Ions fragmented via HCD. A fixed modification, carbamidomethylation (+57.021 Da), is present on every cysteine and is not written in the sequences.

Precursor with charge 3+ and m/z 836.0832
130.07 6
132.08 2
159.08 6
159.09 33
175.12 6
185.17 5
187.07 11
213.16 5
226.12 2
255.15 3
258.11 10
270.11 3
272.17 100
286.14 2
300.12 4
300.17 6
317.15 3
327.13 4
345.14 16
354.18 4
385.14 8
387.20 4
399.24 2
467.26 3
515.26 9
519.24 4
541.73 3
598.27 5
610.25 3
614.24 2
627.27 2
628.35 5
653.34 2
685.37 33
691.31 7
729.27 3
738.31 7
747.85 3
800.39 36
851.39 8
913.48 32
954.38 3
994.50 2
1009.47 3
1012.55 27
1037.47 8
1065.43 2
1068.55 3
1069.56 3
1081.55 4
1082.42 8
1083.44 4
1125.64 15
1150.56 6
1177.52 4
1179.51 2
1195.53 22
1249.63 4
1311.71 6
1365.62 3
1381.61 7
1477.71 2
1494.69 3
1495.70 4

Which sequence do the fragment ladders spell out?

Precursor at m/z 836.0832 and 3+, hence neutral mass 2505.228 Da.

Reading from the C-terminal end, the y series starts at water plus a proton (19.018):
y1 175.12: +156.10 = R
y2 272.17: +97.05 = P
y3 387.20: +115.03 = D
y4 515.26: +128.06 = Q
y5 628.35: +113.09 = L/I
y6 685.37: +57.02 = G
y7 800.39: +115.02 = D
y8 913.48: +113.09 = L/I
y9 1012.55: +99.07 = V
y10 1125.64: +113.09 = L/I
y11 1311.71: +186.07 = W
Delta (MH+ - last y): 1194.53 = an unread stretch

b series, read from the N-terminus, beginning at a proton (1.007):
b(n) 187.07: +186.06 = tentatively W, or A + D, or E + G, order unknown
b(n) 258.11: +71.04 = A
b(n) 345.14: +87.03 = S
b(n) 614.24: +269.10 = an unread stretch
b(n) 729.27: +115.03 = D
b(n) 954.38: +225.11 = tentatively P + Q, order unknown
b(n) 1195.53: +241.15 = tentatively L/I + Q, order unknown
b(n) 1381.61: +186.08 = W
b(n) 1494.69: +113.08 = L/I

Result: [186.06]AS[269.10]D[225.11][241.15]WLVLDGLQDPR, incomplete where a mass is shown. L stands for leucine or isoleucine, which have the same mass.

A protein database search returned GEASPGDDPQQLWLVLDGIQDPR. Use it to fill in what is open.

186.06: GE, 186.064 by calculation
269.10: PGD, 269.101 by calculation
225.11: PQ, 225.111 by calculation
241.15: QL, 241.143 by calculation
Whole peptide: calculated 2505.214 Da, measured 2505.228.

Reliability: high
Annotated peaks: y(2) = 272.17, y(7) = 800.39, y(6) = 685.37, immonium W = 159.09, y(8) = 913.48, y(9) = 1012.55, b(12) = 1195.53, b(4) = 345.14, y(10) = 1125.64, b(2) = 187.07, b(3) = 258.11, y(4) = 515.26, internal-PGDD = 385.14, b(13) = 1381.61, a(2) = 159.08, internal-LW = 300.17, y(11) = 1311.71, y(1) = 175.12, internal-LV = 213.16, y(5) = 628.35, internal-LV-CO = 185.17, internal-PQQ = 354.18, y(3) = 387.20, b(14) iso1 = 1495.70, b(4)-H2O = 327.13, y(19)++ = 1081.55, b(12)-H2O = 1177.52, internal-PQQL = 467.26, y(2)-NH3 = 255.15, b(14) = 1494.69, b(8) = 729.27, a(4) = 317.15, internal-PGDDPQ = 610.25, internal-PGD = 270.11, b(10) = 954.38, internal-PQQLW = 653.34, b(7) = 614.24, internal-PQ = 226.12, internal-LDG = 286.14, internal-WLV = 399.24, b(11)-NH3 = 1065.43